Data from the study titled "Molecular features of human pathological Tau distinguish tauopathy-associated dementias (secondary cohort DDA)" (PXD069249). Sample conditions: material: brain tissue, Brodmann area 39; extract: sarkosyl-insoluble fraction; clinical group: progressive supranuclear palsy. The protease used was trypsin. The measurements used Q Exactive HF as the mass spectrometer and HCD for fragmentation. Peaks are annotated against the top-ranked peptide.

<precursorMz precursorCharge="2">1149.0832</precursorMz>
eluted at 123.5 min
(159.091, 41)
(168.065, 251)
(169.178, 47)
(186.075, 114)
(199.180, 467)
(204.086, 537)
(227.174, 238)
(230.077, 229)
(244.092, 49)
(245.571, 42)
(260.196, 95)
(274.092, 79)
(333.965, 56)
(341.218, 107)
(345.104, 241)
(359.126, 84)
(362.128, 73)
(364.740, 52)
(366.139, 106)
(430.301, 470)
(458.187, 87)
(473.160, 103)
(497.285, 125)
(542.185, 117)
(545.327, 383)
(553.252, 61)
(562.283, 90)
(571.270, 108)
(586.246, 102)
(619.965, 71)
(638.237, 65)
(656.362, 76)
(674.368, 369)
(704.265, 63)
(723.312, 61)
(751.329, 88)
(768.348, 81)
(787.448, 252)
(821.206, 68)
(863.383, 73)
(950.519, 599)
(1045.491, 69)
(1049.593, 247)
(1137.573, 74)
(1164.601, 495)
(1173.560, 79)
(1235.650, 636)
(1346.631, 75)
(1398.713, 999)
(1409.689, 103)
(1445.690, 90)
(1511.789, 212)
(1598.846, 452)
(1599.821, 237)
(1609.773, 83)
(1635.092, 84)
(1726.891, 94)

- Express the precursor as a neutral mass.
  The m/z less the proton mass (1.00728), all multiplied by 2, is 2296.152 Da.

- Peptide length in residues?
  20 residues.

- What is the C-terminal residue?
  Lysine [K].

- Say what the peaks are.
  199.180 -> a2, 227.174 -> b2, 230.077 -> internal ND, 244.092 -> internal DQ, 260.196 -> y2, 341.218 -> b3, 345.104 -> internal NDD, 430.301 -> y4, 458.187 -> internal INDD, 473.160 -> internal NDDQ, 545.327 -> y5, 553.252 -> b5-H2O, 571.270 -> b5, 656.362 -> y6-H2O, 674.368 -> y6, 768.348 -> b7-H2O, 787.448 -> y7, 950.519 -> y8, 1045.491 -> b9-NH3, 1049.593 -> y9, 1164.601 -> y10, 1235.650 -> y11, 1398.713 -> y12, 1511.789 -> y13, 1598.846 -> y14, 1726.891 -> y15

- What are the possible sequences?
  IINDDQSLYADVYLEDGLIK
ID confidence: very strong
Close rivals: none in contention

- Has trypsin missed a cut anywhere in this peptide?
  None were missed.

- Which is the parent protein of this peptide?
  Dihydropyrimidinase-related protein 1 (CRMP1, Q14194), residues 24 to 43.